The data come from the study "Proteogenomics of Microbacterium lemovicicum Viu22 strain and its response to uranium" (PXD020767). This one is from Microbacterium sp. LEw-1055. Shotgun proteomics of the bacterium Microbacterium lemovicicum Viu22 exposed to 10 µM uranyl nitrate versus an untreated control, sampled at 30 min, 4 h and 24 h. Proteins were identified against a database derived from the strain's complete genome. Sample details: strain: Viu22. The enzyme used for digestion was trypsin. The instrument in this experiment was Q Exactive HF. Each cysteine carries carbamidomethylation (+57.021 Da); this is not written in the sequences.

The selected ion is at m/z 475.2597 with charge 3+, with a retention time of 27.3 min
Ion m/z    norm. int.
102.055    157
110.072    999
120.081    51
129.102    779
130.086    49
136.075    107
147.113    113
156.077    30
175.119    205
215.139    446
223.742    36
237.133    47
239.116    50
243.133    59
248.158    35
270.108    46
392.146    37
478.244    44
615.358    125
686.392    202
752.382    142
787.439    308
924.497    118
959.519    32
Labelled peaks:
175.119: y1
615.358: y5
686.392: y6
787.439: y7
924.497: y8
243.133: b2
215.139: a2
237.133: int. VH
102.055: immonium E
110.072: immonium H
Best match: LEGTVHTAAQQIR (0.99)
Formula: C60H102N20O20 | Mass error: -0.5 ppm | Share of listed intensity explained: 63% | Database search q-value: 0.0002 | Precursor neutral mass: 1422.757 Da | Order taken from the database: L1-E2, G3-V5, A9-I12